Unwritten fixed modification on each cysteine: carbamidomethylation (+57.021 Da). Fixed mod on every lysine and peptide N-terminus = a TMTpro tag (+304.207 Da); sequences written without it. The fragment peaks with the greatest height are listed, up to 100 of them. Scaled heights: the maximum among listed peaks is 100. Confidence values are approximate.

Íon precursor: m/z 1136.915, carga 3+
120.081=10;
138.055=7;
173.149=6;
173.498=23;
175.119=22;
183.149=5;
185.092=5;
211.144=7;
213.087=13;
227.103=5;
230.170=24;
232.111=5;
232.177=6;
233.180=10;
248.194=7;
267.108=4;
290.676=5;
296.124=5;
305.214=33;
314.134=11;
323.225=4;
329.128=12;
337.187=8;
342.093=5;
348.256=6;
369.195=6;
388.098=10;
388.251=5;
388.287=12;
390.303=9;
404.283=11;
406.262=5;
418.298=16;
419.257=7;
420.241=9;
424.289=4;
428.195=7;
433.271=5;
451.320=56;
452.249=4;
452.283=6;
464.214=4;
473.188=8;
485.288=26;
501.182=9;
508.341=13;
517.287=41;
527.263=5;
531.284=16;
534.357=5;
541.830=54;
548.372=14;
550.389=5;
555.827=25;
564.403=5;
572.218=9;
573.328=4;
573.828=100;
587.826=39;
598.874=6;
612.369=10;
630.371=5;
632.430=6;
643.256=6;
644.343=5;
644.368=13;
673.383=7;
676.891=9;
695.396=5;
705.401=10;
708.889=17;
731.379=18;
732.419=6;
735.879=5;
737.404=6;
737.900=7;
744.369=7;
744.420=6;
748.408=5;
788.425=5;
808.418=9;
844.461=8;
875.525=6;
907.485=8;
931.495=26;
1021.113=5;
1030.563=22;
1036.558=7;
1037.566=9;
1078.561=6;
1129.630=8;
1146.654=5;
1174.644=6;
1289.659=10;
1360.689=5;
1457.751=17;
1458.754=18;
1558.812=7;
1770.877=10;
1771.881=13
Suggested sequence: M[Oxidation]GVEAVM[Oxidation]ALLEGTPDTPACVVSLSGNQAVR
Confidence: probable
Modifications: oxidation on M1 and oxidation on M7; Formula: C137[13C]7H243N37[15N]2O49S3; Theoretical neutral mass: 3407.7060 Da; Matched intensity: 22%; Species: Rattus norvegicus; Neutral mass: 3407.723 Da; Stretches of unproven order: G2-A5, M7-T13, P14-T16, G25-V29
Annotation: 305.214 (intact tag), 931.495 (y9+), 1030.563 (y10+), 175.119 (y1+), 1458.754 (y14+ iso1), 731.379 (y7+), 1457.751 (y14+), 1771.881 (y17+ iso1), 1770.877 (y17+), 1289.659 (y12+), 808.418 (b5+), 844.461 (y8+), 907.485 (b6+), 1129.630 (y11+), 673.383 (b4-CH4SO+), 1174.644 (b9-CH4SO+), 744.420 (b5-CH4SO+), 1360.689 (y13+), 644.343 (y6+), 452.249 (b1+)

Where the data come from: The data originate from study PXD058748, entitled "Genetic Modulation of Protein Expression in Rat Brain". The sample was taken from Rattus norvegicus. Recorded for this sample: material: whole brain. Cleavage enzyme: trypsin. Acquired on Orbitrap Fusion with HCD.